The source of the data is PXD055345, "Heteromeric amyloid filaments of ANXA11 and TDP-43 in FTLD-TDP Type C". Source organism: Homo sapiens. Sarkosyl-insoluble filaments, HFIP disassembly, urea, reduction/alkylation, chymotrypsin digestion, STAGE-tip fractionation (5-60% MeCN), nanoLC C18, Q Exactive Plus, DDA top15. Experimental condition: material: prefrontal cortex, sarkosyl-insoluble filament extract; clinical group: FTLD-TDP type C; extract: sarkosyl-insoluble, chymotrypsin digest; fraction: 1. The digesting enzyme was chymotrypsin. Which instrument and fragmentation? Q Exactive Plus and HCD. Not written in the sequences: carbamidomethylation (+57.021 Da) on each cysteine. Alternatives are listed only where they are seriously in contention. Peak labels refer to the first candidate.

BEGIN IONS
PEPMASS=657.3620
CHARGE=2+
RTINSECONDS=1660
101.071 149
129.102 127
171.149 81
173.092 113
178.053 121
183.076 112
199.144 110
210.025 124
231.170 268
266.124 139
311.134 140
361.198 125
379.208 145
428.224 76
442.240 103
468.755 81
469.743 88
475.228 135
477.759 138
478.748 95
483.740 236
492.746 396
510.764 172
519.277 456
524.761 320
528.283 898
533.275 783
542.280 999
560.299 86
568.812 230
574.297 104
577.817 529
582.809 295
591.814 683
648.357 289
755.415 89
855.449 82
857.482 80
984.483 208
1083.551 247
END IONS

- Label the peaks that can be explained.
  m/z 231.17: y(2) +VL
m/z 857.48: y(7)
m/z 855.45: b(7)
m/z 428.22: b(7)++
m/z 984.48: b(8) +E
m/z 492.75: b(8)++
m/z 1083.55: b(9) +V
m/z 542.28: b(9)++
m/z 591.81: b(10)++ +V
m/z 183.08: b(2)-H2O
m/z 311.13: b(3)-H2O
m/z 483.74: b(8)-H2O++
m/z 533.28: b(9)-H2O++
m/z 582.81: b(10)-H2O++
m/z 173.09: a(2)
m/z 648.36: precursor-H2O++
m/z 171.15: VV-CO internal
m/z 199.14: VV internal
m/z 101.07: imm(Q)

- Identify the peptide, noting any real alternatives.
  EAQKRNQEVVL - confident, 99%

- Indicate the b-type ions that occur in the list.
  b7, b8, b9 and b10.

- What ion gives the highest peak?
  That peak, m/z 542.280, is b(9)++: the first 9 residues (EAQKRNQEV), charge 2+.

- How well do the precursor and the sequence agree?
  Compared with the calculated m/z (657.3622), the error amounts to -0.4 ppm.

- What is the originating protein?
  Kinesin-like protein KIF21A (KIF21A, Q7Z4S6), residues 813 to 823.